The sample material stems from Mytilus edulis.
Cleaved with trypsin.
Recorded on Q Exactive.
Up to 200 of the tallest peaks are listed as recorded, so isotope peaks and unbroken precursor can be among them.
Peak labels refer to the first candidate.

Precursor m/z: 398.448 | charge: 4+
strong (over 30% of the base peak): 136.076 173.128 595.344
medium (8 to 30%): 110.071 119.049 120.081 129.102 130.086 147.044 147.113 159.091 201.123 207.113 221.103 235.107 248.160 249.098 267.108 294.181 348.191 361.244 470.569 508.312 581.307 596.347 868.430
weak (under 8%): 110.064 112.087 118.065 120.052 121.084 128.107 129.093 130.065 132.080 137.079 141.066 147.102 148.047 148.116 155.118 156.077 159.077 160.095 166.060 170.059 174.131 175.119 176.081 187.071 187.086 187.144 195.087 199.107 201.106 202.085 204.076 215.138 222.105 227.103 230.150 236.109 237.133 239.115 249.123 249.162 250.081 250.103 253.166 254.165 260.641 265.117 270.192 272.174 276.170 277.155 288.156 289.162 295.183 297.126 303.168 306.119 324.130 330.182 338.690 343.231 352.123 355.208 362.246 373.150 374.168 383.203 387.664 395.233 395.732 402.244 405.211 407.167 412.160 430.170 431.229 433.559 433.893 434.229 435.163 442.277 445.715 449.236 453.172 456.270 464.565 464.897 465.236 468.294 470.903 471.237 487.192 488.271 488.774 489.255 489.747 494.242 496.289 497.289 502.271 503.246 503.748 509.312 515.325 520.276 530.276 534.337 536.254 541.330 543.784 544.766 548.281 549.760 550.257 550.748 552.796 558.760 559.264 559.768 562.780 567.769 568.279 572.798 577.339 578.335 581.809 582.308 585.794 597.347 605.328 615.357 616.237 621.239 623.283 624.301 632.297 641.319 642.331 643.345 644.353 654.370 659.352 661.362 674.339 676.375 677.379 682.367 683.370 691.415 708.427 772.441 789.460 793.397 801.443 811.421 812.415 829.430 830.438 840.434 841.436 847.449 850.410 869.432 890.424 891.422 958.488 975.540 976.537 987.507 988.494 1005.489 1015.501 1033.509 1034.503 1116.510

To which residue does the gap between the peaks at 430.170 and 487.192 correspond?
Difference 57.022, in line with glycine (G) (residue mass 57.021).

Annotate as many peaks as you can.
Imm-Y (136.076), y1-H2O (129.102), Imm-F (120.081), y1 (147.113), Imm-H (110.071), y1-NH3 (130.086), Imm-W (159.091), y2 (294.181), y9^2+ (581.307), internal-LRPE (496.289), y6 (789.460), internal-EHG-H2O (306.119), y10^3+ iso1 (433.893), y6^2+ (395.233), y4-NH3 (503.246), y4 (520.276), y9^2+ iso1 (581.809), y5 (676.375), y10^3+ (433.559), internal-EHG (324.130), Imm-Y iso1 (137.079), y7^2+ (488.271), y7 (975.540), internal-RPE (383.203), y2 iso1 (295.183), y5-NH3^2+ (330.182), y5-NH3 (659.352), y6^2+ iso1 (395.732), y7^2+ iso1 (488.774), y7 iso1 (976.537), internal-GEW (373.150), y10^3+ iso2 (434.229), internal-LRPE iso1 (497.289), y5^2+ (338.690), a2 (265.117), b8^2+ (536.254), y9^2+ iso2 (582.308), b3-H2O (412.160), Imm-F iso1 (121.084), b5 (616.237), b3 (430.170), y2-H2O (276.170), y1 iso1 (148.116), internal-PEF (374.168), y8-H2O^2+ (543.784), b4 (487.192), Imm-W iso1 (160.095), y10-NH3^2+ (641.319), y4^2+ (260.641), y8^2+ (552.796), internal-EHGE (453.172), y2-NH3 (277.155), Imm-R-NH3 (112.087), internal-WLR (456.270), y6-NH3 (772.441), y3-H2O (405.211), y5 iso1 (677.379)

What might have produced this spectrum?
{"YEHGEWLRPEFK": "high, 99%"}

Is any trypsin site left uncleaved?
No.

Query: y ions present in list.
y1, y2, y4, y5, y6, y7, y8, y9 and y10.